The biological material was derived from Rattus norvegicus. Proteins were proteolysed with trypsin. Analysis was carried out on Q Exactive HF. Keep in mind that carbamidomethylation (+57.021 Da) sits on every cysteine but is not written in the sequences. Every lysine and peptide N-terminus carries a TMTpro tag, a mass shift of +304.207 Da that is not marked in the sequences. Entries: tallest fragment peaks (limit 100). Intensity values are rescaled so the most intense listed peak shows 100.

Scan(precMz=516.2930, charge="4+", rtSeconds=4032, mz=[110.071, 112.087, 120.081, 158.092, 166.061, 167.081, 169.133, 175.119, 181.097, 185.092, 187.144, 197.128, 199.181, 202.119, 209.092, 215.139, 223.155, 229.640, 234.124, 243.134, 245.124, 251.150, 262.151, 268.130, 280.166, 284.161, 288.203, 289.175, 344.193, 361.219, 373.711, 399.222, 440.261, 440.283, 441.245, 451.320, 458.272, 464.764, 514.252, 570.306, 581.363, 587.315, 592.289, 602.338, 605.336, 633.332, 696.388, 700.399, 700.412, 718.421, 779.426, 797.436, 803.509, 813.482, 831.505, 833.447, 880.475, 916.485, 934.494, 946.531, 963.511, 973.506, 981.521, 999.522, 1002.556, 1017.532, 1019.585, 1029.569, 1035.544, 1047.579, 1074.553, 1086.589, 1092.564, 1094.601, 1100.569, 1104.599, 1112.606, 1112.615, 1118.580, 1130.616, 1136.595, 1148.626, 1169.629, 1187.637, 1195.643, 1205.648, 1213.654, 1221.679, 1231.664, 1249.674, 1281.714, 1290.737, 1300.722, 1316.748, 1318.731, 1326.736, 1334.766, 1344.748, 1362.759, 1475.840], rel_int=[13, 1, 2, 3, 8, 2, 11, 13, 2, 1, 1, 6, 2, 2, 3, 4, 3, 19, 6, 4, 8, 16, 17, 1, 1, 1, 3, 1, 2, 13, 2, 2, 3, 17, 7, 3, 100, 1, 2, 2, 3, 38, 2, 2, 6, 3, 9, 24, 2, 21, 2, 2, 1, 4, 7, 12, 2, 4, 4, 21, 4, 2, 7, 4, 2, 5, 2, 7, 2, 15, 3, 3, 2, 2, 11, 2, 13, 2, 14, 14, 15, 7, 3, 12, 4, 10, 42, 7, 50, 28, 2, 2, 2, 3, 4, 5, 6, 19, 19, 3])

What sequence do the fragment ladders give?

Charge 4+ and m/z 516.2930 put the neutral mass of the precursor at 2061.143 Da.

From a start of water plus a proton (19.018), the y ions read from the C-terminal end:
y1 175.119: +156.101 = R
y2 262.151: +87.032 = S
y3 361.219: +99.068 = V
y4 458.272: +97.053 = P
y5 587.315: +129.043 = E
y6 700.399: +113.084 = L/I
y7 813.482: +113.083 = L/I
y ion 1231.664: +418.182 = a stretch that the mass alone does not identify
y ion 1344.748: +113.084 = L/I
Between the last y ion and the whole peptide (MH+): 717.40 = a stretch that the mass alone does not identify

We read the b series from the N-terminus, starting from a proton (1.007):
b ion 718.421: +717.414 = a stretch that the mass alone does not identify
b ion 831.505: +113.084 = L/I
b ion 946.531: +115.026 = D
b ion 1047.579: +101.048 = T
b ion 1148.626: +101.047 = T
b ion 1249.674: +101.048 = T
b ion 1362.759: +113.085 = L/I
b ion 1475.840: +113.081 = L/I

Putting the steps together: [717.414]LDTTTLLEPVSR. This is not a full sequence. Each L may be isoleucine.

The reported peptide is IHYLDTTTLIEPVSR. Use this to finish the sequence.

- (tmtpro)-IHY: calculated 717.413, observed 717.414
Total: 2061.143 Da calculated, 2061.143 Da from the precursor.

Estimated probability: 98%
Fragment ions: 175.119 y1 | 262.151 y2 | 361.219 y3 | 458.272 y4 | 229.640 y4^2 | 587.315 y5 | 700.399 y6 | 813.482 y7 | 1231.664 y11 | 1344.748 y12 | 718.421 b3 | 831.505 b4 | 946.531 b5 | 1047.579 b6 | 1148.626 b7 | 1249.674 b8 | 1362.759 b9 | 1475.840 b10 | 158.092 y1-NH3 | 245.124 y2-NH3 | 344.193 y3-NH3 | 440.261 y4-H2O | 441.245 y4-NH3 | 1326.736 y12-H2O | 700.412 b3-H2O | 464.764 b5-H2O^2 | 1029.569 b6-H2O | 1130.616 b7-H2O | 803.509 a4 | 1019.585 a6 | 1221.679 a8 | 1334.766 a9 | 169.133 PV-CO internal | 187.144 TL-CO internal | 197.128 PV internal | 215.139 TL internal | 243.134 IE internal | 284.161 PVS internal | 110.071 imm. H | 112.087 imm. R-NH3